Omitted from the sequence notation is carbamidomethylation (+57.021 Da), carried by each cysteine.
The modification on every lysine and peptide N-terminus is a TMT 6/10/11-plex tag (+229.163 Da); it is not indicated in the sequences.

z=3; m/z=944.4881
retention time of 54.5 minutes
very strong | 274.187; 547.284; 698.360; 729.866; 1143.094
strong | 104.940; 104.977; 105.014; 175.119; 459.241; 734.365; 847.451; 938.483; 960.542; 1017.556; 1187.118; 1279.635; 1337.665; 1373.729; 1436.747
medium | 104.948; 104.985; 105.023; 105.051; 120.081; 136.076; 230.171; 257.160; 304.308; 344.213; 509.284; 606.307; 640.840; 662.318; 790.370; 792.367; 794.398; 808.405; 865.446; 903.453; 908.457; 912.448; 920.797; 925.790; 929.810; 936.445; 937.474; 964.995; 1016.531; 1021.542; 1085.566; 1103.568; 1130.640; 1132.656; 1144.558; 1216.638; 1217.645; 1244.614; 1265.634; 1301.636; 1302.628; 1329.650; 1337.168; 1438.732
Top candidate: NDFQLIGIQDGYLSLLQDSGEVR with a sodium ion in place of a proton (+21.982 Da) (unlocalised) [fairly confident]
Matched peaks:
- immonium F, 120.081
- immonium Y, 136.076
- y1, 175.119
- cleaved tag, 230.171
- y2-NH3, 257.160
- y2, 274.187
- b1, 344.213
- b2, 459.241
- y5, 547.284
- b3, 606.307
- y6, 662.318
- b4, 734.365
- y7, 790.370
- b5, 847.451
- y8, 903.453
- y17++, 936.445
- precursor-H2O+++, 938.483
- b6, 960.542
- y9, 1016.531
- b7, 1017.556
- y10-H2O, 1085.566
- y10, 1103.568
- b8, 1130.640
- y21++, 1187.118
- y11, 1216.638
- y11 iso1, 1217.645
- y22++, 1244.614
- y13, 1436.747

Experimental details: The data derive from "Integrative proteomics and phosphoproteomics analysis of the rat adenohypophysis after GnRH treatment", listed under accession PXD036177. Source species: Rattus norvegicus. Experimental condition: material: adenohypophysis; multiplexed conditions: negative control and GnRH (gonadorelin) treated. Proteolysis was carried out with trypsin. Fragmentation by HCD; spectra measured on Q Exactive HF.